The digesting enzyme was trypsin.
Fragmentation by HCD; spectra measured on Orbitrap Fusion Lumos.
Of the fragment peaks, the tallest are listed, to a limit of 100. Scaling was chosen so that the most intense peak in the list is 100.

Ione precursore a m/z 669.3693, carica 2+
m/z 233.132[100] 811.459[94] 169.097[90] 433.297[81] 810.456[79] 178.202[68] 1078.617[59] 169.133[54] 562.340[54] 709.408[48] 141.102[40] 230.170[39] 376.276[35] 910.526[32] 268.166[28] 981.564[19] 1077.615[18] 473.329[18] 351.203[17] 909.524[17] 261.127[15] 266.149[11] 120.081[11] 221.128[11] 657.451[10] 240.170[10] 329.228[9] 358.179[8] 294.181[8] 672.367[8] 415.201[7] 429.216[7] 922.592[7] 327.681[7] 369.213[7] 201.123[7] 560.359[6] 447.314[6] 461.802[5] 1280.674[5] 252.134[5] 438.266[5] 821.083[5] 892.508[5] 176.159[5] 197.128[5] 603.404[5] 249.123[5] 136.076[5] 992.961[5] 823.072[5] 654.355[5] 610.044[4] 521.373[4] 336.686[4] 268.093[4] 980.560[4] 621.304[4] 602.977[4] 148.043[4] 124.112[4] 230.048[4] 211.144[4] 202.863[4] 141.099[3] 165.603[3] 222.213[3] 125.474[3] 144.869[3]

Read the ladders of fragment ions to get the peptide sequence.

With m/z 669.3693 and charge 2+, the precursor has a neutral mass of 1336.724 Da.

y ions read from the C-terminal end; the starting point is water plus a proton (19.018):
y1 376.276: +357.258 = K(+229.16)
y2 433.297: +57.021 = G
y3 562.340: +129.043 = E
y4 709.408: +147.068 = F
y5 810.456: +101.048 = T
y6 909.524: +99.068 = V
y7 980.560: +71.036 = A
y8 1077.615: +97.055 = P
From the final y ion to the whole peptide (MH+): 260.12 = tentatively L/I + M(+15.99), or P + Y, order unknown

b series, read from the N-terminus, beginning at a proton (1.007):
b2 261.127: +260.120 = tentatively L/I + M(+15.99), or P + Y, order unknown
b3 358.179: +97.052 = P
b4 429.216: +71.037 = A

These singly charged ions give only part of the sequence: <gap 260.120>PAVTFEGK(tmt).

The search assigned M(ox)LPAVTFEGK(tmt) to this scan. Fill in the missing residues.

The gap of 260.120 is M(ox)L, calculated 260.119.
The whole peptide comes to 1336.726 Da, against 1336.724 measured.

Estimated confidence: firm, 99%
Explained peaks: immonium F 120.081; b2-CH4SO 197.128; tag ion 230.170; a2 233.132; b2 261.127; int PAV 268.166; b3-CH4SO 294.181; b3 358.179; int PAVT 369.213; y1 376.276; b4 429.216; y2 433.297; y3 562.340; y4 709.408; y5 810.456; y6 909.524; y7 980.560; y8 1077.615